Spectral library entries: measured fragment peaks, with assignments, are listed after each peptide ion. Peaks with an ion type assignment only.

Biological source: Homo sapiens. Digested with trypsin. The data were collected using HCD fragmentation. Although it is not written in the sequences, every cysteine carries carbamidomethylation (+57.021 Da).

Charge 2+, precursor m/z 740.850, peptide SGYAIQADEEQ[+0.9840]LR
```text
(136.08, 41) "imm Y";
(157.13, 4) "int AI-CO";
(175.12, 8) "y1";
(185.13, 3) "int AI";
(207.11, 2) "int YA-CO";
(235.11, 4) "int YA";
(242.15, 4) "int IQ";
(288.20, 7) "y2";
(290.11, 1) "b3-H2O";
(292.13, 4) "int GYA";
(308.12, 55) "b3";
(313.19, 1) "int AIQ";
(351.17, 6) "a4";
(361.15, 7) "b4-H2O";
(379.16, 50) "b4";
(417.25, 4) "y3";
(464.25, 9) "a5";
(474.23, 1) "b5-H2O";
(486.23, 2) "y8-H2O^2";
(486.72, 1) "y8-NH3^2";
(492.25, 9) "b5";
(495.23, 2) "y8^2";
(546.28, 5) "y4";
(675.33, 14) "y5";
(790.36, 23) "y6";
(843.39, 2) "y7-H2O";
(861.39, 57) "y7";
(971.44, 12) "y8-H2O";
(972.43, 21) "y8-NH3";
(989.45, 100) "y8";
(1102.54, 48) "y9";
(1173.57, 23) "y10"
```
Estimated confidence: near certain